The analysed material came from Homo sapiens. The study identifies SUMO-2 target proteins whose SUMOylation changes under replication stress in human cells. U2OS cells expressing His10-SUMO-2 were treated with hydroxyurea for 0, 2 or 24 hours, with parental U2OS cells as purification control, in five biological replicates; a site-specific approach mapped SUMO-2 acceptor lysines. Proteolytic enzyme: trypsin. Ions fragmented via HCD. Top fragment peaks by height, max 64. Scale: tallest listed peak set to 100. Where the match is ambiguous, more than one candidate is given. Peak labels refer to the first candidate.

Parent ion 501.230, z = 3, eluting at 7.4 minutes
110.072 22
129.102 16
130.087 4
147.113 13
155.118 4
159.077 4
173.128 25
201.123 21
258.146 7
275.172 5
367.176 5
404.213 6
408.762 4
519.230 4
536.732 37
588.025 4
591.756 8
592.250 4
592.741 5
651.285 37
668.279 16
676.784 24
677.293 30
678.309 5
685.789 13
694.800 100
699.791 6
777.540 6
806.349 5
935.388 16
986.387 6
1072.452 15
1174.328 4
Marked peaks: 147.11 y1 +K | 275.17 y2 +Q | 404.21 y3 +E | 806.35 y7 | 935.39 y8 +E | 1072.45 y9 +H | 536.73 y9++ | 651.29 y11++ +TQ | 694.80 y12++ +S | 201.12 b2 +LS | 129.10 y1-H2O | 130.09 y1-NH3 | 258.15 y2-NH3 | 591.76 y10-H2O++ | 592.25 y10-NH3++ | 685.79 y12-H2O++ | 173.13 a2 | 159.08 int(SA) | 110.07 H immonium
Shortlist:
- LSTQHEESADEQK (0.99)
Chemical formula: C60H96N18O27
Calculated mass: 1500.6692 Da
Intensity explained: 74%
Protein: Zinc finger and SCAN domain-containing protein 21 (ZSCAN21, Q9Y5A6)
Location: 201-213
Taxon: Homo sapiens
Observed mass: 1500.668 Da
Stretches of unproven order: T3-Q4, E7-D10